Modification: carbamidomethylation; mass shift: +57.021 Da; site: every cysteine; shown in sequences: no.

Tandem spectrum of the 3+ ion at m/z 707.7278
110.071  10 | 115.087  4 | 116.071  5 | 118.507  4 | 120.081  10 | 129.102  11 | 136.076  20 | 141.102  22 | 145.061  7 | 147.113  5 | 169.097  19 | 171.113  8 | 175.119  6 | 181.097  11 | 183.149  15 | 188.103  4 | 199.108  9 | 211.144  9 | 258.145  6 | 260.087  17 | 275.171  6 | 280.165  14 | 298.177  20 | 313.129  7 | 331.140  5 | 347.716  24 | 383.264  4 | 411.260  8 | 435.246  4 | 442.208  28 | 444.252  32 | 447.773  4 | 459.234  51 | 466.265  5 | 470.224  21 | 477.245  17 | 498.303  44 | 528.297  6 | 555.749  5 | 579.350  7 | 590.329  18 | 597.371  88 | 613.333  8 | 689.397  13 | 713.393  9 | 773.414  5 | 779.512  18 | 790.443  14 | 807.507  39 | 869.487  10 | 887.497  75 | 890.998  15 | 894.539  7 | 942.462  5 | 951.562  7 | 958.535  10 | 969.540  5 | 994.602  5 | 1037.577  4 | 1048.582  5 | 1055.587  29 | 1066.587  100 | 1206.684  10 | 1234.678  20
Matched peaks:
147.113,y1
275.171,y2
477.245,y3
590.329,y4
689.397,y5
790.443,y6
887.497,y7
444.252,y7++
958.535,y8
1055.587,y9
528.297,y9++
498.303,b4
597.371,b5
347.716,b6++
807.507,b7
894.539,b8
447.773,b8++
951.562,b9
1066.587,b10
1234.678,b12
129.102,y1-H2O
258.145,y2-NH3
459.234,y3-H2O
773.414,y6-NH3
869.487,y7-H2O
435.246,y7-H2O++
1037.577,y9-H2O
1048.582,b10-H2O
779.512,a7
1206.684,a12
141.102,PA-CO internal
145.061,SG internal
169.097,PA internal
171.113,PT-CO internal
181.097,PT-H2O internal
183.149,PI-CO internal
199.108,PT internal
211.144,PI internal
260.087,SGD internal
280.165,PIS-H2O internal
298.177,PIS internal
331.140,W(ox)Q internal
411.260,PTVI internal
466.265,PAPTV internal
470.224,PISGD internal
579.350,PAPTVI internal
613.333,PTVIW(ox) internal
Possible identities:
  LRLDVPISGDPAPTVIW(ox)QK (prob. 90%)
Modified residues: oxidation on W17
Molecular formula: C97H157N25O28
Calculated mass: 2120.1630 Da
Mass error: -0.7 ppm
Share of listed intensity explained: 86%
Bond coverage: 15 of 18
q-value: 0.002
Protein match: Myosin-binding protein C, cardiac-type (MYBPC3, Q14896)
Taxon: Homo sapiens

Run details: The sample was sourced from Homo sapiens. Experimental condition: material: right atrium biopsy; clinical group: mitral valve regurgitation; fraction: 4. The sample was digested using trypsin. MS2 spectra: HCD, acquired on Q Exactive.